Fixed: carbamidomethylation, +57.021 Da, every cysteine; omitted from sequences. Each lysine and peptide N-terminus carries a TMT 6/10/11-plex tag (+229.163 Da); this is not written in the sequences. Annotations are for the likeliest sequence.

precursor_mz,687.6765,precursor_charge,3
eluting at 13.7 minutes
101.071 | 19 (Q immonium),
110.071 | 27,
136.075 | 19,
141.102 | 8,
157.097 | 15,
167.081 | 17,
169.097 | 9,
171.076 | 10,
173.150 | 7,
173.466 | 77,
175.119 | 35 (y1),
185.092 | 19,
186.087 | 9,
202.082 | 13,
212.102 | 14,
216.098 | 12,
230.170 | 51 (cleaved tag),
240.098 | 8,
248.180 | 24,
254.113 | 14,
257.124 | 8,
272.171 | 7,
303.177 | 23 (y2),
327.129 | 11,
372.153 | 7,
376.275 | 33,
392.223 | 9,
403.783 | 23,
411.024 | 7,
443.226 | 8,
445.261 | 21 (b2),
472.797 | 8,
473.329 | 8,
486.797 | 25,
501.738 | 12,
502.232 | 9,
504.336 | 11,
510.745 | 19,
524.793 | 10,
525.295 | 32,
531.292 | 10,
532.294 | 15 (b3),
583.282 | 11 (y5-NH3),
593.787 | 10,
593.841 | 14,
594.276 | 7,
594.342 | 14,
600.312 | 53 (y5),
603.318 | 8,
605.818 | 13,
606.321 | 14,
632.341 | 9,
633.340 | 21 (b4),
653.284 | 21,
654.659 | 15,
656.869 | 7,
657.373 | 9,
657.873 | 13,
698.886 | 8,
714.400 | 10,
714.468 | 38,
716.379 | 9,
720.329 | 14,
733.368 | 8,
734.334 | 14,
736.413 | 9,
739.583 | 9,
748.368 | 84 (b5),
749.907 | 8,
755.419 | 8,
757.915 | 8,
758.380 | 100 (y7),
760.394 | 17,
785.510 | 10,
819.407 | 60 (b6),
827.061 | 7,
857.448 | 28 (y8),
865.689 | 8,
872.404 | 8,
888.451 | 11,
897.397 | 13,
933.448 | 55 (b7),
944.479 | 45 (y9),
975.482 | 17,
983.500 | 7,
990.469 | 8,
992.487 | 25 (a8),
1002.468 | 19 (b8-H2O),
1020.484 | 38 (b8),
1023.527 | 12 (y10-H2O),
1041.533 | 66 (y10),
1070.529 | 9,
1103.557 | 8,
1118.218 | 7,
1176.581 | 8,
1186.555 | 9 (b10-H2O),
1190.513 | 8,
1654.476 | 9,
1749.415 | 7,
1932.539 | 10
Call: SQSTDANSPSVASPAEQR, 99%
Modified residues: only the fixed ones
Precursor mass error: +5.0 ppm
Explained intensity: 44%
Bonds covered: 13 of 17
Protein match: Putative translation initiation factor (CTHT_0066060, G0SGE7)
Position in protein: 16-33
Neutral mass: 2060.008 Da
Peptide ends: one end was not made by the enzyme
Order taken from the database: S1-Q2, A12-S13, P14-E16

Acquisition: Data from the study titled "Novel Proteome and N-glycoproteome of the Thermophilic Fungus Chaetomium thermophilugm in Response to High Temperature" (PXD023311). The analysed material came from Thermochaetoides thermophila. Sample details: strain: CGMCC 3.17990; material: mycelium; medium: CCM medium; time: 3 days growth; temperature: 30, 50 and 55 °C mixed in one TMT set; fraction: 1. Digested with trypsin. Instrument: Q Exactive Plus, HCD.